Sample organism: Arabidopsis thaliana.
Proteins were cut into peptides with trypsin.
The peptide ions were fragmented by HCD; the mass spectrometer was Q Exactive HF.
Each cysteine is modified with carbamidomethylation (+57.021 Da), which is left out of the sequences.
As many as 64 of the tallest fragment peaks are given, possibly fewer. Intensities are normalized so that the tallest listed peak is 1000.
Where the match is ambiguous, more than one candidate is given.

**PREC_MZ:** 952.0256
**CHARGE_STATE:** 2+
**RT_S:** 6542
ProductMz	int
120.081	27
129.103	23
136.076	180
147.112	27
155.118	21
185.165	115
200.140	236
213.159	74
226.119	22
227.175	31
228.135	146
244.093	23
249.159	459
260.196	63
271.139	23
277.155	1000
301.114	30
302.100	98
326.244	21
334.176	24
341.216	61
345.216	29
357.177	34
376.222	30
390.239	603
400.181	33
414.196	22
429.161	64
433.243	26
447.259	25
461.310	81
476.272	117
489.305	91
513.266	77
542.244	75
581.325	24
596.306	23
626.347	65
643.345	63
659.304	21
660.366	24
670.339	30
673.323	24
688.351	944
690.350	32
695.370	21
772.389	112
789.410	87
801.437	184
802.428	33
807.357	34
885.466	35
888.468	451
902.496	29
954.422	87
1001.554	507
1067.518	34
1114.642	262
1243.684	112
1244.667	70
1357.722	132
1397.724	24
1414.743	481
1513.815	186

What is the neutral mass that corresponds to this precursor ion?
1902.037 Da, i.e. (m/z − 1.00728) × 2.

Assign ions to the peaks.
y1-H2O = 129.103, Imm-Y = 136.076, y1 = 147.112, internal-LV-CO = 185.165, internal-LV = 213.159, internal-LL = 227.175, internal-NE = 244.093, a2 = 249.159, y2 = 260.196, internal-VGN = 271.139, b2 = 277.155, internal-GNE = 301.114, internal-LLV = 326.244, internal-NEI = 357.177, b3 = 390.239, internal-VGNE = 400.181, internal-GNEI = 414.196, internal-PDSE = 429.161, a4 = 461.310, y4 = 476.272, b4 = 489.305, internal-PDSEL = 542.244, b6-NH3 = 643.345, b6 = 660.366, y6-H2O = 670.339, y6 = 688.351, b7-NH3 = 772.389, b7 = 789.410, y7 = 801.437, b8-NH3 = 885.466, y8 = 888.468, b8 = 902.496, y9 = 1001.554, y10 = 1114.642, y11 = 1243.684, y12 = 1357.722, y13-NH3 = 1397.724, y13 = 1414.743, y14 = 1513.815

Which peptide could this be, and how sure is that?
YLLVGNEILSLPDSELK, 0.99

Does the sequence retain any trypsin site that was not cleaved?
No site was missed.